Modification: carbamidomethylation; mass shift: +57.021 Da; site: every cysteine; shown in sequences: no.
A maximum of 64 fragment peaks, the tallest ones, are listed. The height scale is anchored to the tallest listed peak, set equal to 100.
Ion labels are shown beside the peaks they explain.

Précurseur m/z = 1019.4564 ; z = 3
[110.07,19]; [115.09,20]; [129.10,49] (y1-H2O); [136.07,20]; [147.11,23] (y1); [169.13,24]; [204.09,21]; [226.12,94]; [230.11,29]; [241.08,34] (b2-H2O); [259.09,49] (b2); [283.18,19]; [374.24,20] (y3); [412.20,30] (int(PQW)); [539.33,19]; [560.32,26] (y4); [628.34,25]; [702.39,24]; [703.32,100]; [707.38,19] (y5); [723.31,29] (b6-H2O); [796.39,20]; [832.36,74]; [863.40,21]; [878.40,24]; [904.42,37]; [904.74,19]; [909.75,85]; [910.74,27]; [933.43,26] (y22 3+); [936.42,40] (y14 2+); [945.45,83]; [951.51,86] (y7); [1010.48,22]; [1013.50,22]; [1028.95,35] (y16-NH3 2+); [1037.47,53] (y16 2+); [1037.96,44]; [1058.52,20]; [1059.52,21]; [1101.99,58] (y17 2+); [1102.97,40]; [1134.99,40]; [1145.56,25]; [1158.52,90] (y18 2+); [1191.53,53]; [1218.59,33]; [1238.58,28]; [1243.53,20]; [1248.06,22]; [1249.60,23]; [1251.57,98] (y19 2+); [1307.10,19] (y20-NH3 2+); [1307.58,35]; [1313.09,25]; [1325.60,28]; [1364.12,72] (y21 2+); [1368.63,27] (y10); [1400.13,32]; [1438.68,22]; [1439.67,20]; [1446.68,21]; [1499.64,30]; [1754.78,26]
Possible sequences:
1. EEAPQWLESDSCQKCEQPFFWNIK (near certain, 99%)
Mods: only the fixed ones; Molecular formula: C136H194N34O43S2; Calculated monoisotopic mass: 3055.3480 Da; Precursor error: -0.2 ppm; Explained intensity: 38%; Backbone bonds with an ion: 13 of 23; Protein match: WD repeat and FYVE domain-containing protein 1 (Wdfy1, E9Q4P1); Protein positions: 276-299; Precursor neutral mass: 3055.347 Da

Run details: Organism: Mus musculus. Conditions of this sample: material: primary myoblasts; genotype: floxed control (Tnf flox); time: 2 days differentiation; extract: cytoplasmic protein fraction. Protein cleavage by trypsin. Instrument: Orbitrap Exploris 480, HCD.